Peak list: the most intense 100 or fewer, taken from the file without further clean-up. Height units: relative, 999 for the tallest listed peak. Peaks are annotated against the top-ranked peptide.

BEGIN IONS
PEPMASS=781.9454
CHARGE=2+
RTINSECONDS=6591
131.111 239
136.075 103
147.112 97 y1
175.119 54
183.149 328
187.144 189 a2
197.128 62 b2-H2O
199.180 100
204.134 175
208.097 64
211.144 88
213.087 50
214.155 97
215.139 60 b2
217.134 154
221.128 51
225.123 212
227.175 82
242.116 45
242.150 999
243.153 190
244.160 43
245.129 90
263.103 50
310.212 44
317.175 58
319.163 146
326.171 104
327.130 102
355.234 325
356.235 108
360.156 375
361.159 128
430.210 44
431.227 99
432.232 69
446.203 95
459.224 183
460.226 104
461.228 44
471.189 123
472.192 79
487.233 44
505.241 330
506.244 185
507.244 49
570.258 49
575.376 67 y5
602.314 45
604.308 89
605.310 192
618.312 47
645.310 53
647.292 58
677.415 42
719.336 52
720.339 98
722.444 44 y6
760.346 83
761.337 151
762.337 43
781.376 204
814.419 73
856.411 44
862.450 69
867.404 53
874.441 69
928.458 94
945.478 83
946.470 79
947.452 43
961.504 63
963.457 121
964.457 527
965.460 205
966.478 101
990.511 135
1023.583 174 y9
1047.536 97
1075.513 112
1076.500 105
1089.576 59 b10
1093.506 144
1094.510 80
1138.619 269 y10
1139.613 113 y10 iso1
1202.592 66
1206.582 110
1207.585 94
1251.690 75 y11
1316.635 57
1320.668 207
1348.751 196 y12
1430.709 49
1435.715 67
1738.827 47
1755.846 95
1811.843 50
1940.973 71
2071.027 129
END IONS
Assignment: TIPIDGPFFTITLK
Conf.: 90%
Other contenders: none found
PTMs: none | Mass error: +0.4 ppm | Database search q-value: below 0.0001 | Protein: Aldehyde dehydrogenase domain-containing protein (g.25800, A0A1B6FFT3) | Residues whose order the peaks leave open: T1-I2, G6-F8, I11-L13
Another precursor seems to contribute: LQLLEPFDVWDGK [z=2] - y2 204.134, b2 242.150, y3 319.163, b3 355.234, y4 505.241, y5 604.308, y6 719.336, y8 963.457

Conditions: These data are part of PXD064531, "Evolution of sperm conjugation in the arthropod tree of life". Conditions of this sample: organism: Cuerna striata; material: spermatostyles (pooled from several males); extract: SDS-PAGE gel slice, in-gel tryptic digest; fraction: gel slice 2. Digestion enzyme: trypsin. MS instrument: Orbitrap Fusion Lumos.